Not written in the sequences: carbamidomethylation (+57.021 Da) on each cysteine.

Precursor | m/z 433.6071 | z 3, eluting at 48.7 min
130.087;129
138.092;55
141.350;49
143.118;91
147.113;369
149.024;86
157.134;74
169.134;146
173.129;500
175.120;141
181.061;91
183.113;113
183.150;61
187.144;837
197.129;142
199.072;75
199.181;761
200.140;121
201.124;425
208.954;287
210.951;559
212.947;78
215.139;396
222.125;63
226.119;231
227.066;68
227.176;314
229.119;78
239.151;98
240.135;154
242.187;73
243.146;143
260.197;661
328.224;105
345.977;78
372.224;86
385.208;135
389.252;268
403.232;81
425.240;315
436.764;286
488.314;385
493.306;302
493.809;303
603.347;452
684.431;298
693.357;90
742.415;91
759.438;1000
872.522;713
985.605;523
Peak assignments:
y1 +K 147.113
y3 +NK 389.252
y4 +V 488.314
y5 +D 603.347
y6 +K(fo) 759.438
y7 +I 872.522
y7²⁺ 436.764
y8 +L 985.605
y8²⁺ 493.306
b2 +VT 201.124
y1-NH3 130.087
y3-NH3 372.224
y6-NH3 742.415
b2-H2O 183.113
a2 173.129
internal-TL-CO 187.144
internal-TL-H2O 197.129
internal-LL-CO 199.181
internal-TL 215.139
internal-LL 227.176
internal-NK 243.146
internal-TLL 328.224
internal-IK(fo)D 385.208
y8²⁺+i 493.809
Match: VTLLIK(fo)DVNKK
Certainty: 90%
Mods: formylation on K6
Calculated monoisotopic mass: 1297.7969 Da
Precursor mass error: +1.9 ppm
Backbone bonds with an ion: 8 of 10
Species: Mus musculus
Neutral mass: 1297.799 Da
Residues the ladder does not order: V1-T2, N9-K10

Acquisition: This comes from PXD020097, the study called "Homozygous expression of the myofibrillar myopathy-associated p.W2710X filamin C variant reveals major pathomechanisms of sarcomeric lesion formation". Taxon: Mus musculus. Sample conditions: material: soleus muscle fiber sarcoplasm, laser-microdissected; extract: tryptic digest. The digestion used trypsin. Which instrument? Q Exactive.